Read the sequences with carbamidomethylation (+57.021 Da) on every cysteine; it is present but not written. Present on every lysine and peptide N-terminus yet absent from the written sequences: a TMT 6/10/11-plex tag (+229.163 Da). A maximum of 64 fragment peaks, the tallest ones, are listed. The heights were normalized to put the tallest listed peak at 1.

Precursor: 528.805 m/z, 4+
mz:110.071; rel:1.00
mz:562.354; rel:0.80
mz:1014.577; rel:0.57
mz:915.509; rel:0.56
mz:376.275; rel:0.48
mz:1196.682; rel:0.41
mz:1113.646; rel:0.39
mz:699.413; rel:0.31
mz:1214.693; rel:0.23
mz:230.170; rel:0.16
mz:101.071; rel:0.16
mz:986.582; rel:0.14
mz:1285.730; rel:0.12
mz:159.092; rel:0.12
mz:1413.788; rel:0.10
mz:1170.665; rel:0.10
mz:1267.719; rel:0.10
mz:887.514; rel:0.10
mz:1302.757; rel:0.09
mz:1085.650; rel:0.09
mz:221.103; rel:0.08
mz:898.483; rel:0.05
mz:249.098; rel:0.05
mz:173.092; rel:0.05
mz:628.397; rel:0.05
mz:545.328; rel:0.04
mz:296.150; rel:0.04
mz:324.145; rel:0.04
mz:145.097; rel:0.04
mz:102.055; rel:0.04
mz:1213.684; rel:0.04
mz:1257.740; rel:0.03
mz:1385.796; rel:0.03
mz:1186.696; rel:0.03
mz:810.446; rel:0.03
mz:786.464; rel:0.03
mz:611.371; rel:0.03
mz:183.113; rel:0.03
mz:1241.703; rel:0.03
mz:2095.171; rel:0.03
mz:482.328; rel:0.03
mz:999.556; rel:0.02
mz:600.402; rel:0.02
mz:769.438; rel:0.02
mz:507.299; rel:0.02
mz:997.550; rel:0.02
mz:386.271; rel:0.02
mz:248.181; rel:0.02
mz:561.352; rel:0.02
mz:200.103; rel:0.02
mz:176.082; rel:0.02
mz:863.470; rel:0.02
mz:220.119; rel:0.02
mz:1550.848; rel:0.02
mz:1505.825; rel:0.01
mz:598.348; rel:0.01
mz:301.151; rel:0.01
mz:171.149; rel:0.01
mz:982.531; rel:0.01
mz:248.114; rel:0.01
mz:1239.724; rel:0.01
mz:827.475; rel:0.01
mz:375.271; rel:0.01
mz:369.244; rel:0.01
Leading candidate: RIETGEVVTAQHWK
Assignment confidence: very high
Could also be: none
Modified residues: only the fixed ones
Molecular formula: C89[13C]8H156N24[15N]2O26
Bonds covered: 11 of 13
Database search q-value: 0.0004
Observed mass: 2111.191 Da
Matched peaks: Imm-H at 110.071 | y2 at 562.354 | b7 at 1014.577 | b6 at 915.509 | y1 at 376.275 | b9-H2O at 1196.682 | b8 at 1113.646 | y3 at 699.413 | b9 at 1214.693 | cleaved tag at 230.170 | Imm-Q at 101.071 | a7 at 986.582 | b10 at 1285.730 | Imm-W at 159.092 | b11 at 1413.788 | b10-H2O at 1267.719 | a6 at 887.514 | a8 at 1085.650 | b6-NH3 at 898.483 | int(TA) at 173.092 | b3 at 628.397 | y2-NH3 at 545.328 | int(HW-CO) at 296.150 | int(HW) at 324.145 | int(TA-CO) at 145.097 | Imm-E at 102.055 | a10 at 1257.740 | a11 at 1385.796 | a9 at 1186.696 | y4-NH3 at 810.446 | b5 at 786.464 | b3-NH3 at 611.371 | b2-NH3 at 482.328 | y6 at 999.556 | a3 at 600.402 | b5-NH3 at 769.438 | b7-NH3 at 997.550 | b1 at 386.271 | int(AQ) at 200.103 | b12 at 1550.848 | int(TAQ) at 301.151 | y6-NH3 at 982.531 | y4 at 827.475

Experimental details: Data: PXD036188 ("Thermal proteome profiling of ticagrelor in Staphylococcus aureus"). The sample was prepared from Staphylococcus aureus. Two-dimensional thermal proteome profiling (temperature and ticagrelor concentration) was used to find proteins whose stability or abundance changes when Staphylococcus aureus lysate or live cells are exposed to the antiplatelet drug ticagrelor. This was part of a study of drug combinations in Gram-positive bacteria, where ticagrelor synergised with cationic antibiotics. Conditions of this sample: tmt mix: ticagrelor doses and temperatures (2D thermal proteome profiling). The proteins had been digested by trypsin. Spectra from Q Exactive.